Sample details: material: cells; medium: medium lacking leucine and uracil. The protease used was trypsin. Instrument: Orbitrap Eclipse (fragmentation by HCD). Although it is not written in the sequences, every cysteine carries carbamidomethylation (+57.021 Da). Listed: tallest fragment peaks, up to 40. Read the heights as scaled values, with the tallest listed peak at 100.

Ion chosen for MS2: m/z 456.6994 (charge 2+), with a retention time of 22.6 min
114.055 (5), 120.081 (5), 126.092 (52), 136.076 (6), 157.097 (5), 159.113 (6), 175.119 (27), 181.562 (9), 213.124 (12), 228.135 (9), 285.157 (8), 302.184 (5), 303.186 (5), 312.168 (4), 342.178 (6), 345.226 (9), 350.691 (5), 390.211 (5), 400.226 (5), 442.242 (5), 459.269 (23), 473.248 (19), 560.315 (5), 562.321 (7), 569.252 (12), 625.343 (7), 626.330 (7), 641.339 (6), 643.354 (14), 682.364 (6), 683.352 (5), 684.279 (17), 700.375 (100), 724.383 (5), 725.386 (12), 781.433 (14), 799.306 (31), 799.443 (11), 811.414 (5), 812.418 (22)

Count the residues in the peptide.
Number of residues: 7.

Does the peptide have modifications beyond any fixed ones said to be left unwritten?
Negative.

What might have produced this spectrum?
IDDCFSR 98%

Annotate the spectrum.
175.119 → y1 +R
569.252 → y4 +CFS
684.279 → y5 +D
799.306 → y6 +D
120.081 → immonium F

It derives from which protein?
Serine palmitoyltransferase 2 (LCB2, P40970), residues 118 to 124.

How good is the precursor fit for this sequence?
The computed m/z is 456.6976; the error is therefore +3.9 ppm.

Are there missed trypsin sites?
Missed sites: 0.

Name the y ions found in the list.
y1, y4, y5 and y6.